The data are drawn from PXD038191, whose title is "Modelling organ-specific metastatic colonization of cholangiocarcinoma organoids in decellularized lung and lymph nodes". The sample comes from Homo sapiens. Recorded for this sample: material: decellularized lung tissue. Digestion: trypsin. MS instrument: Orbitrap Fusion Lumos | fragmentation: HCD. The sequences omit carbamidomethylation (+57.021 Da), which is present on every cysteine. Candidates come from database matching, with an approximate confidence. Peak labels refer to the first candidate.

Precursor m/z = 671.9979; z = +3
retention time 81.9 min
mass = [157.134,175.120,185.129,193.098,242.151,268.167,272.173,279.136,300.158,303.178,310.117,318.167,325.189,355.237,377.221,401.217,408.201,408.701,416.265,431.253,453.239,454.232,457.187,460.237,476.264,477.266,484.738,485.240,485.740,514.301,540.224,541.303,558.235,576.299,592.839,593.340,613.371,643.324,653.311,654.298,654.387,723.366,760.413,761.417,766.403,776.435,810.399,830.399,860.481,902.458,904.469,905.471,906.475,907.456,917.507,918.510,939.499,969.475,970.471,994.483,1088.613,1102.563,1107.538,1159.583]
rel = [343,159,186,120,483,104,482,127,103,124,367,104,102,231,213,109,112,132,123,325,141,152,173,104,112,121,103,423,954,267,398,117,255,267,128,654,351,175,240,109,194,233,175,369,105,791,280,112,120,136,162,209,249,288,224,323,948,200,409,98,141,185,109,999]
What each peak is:
y1 175.120
y3 303.178
y4 416.265
y5 576.299
y6 723.366
y7 810.399
y8 907.456
y8 2+ 454.232
y9 994.483
b8 905.471
b8 2+ 453.239
b10 1107.538
a3 300.158
Top candidate: TPELVHLDDSPSFCLAGR [90%]
Modifications: only the fixed ones | Chemical formula: C87H136N24O29S | Protein match: Protein Wnt-9a (WNT9A, O14904) | Residues: 286-303 | Organism: Homo sapiens